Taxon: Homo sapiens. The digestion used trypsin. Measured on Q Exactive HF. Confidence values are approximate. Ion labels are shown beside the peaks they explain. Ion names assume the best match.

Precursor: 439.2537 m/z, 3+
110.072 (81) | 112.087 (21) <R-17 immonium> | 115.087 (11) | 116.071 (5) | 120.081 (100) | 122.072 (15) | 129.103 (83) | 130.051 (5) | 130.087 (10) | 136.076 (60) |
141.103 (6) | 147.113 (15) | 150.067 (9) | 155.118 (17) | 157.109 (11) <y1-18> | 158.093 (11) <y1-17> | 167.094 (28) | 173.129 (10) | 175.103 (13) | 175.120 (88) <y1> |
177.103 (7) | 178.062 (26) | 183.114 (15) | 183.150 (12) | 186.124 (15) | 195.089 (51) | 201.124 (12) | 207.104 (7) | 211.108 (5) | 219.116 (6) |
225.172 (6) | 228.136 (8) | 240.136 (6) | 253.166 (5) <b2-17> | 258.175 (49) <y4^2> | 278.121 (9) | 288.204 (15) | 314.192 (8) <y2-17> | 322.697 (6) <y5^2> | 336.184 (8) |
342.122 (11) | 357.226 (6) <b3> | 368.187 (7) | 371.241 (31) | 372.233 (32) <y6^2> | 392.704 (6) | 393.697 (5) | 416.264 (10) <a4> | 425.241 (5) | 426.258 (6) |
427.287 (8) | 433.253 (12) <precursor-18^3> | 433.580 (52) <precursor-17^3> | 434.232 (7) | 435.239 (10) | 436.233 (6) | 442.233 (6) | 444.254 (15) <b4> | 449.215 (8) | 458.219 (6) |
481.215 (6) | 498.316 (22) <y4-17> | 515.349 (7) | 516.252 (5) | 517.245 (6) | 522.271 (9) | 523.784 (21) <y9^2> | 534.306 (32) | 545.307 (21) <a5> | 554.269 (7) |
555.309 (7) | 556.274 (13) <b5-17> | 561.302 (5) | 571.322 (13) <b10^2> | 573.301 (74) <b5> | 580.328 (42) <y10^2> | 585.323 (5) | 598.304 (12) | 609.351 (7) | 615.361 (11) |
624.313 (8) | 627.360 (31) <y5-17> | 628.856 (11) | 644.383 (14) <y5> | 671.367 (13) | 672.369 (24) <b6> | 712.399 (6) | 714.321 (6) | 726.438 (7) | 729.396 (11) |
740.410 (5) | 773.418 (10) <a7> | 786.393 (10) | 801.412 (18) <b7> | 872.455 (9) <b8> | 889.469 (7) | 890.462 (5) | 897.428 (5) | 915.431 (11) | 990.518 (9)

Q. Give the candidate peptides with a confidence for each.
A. {"RLSSEVEALRR": 0.99}

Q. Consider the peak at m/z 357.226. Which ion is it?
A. The annotation at m/z 357.226 is b3, which stands for the first 3 residues (RLS), charge 1+.

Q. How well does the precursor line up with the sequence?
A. The m/z calculates to 439.2529, so the error is +1.9 ppm.

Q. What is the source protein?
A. Desmoplakin (DSP, P15924), residues 1656 to 1666.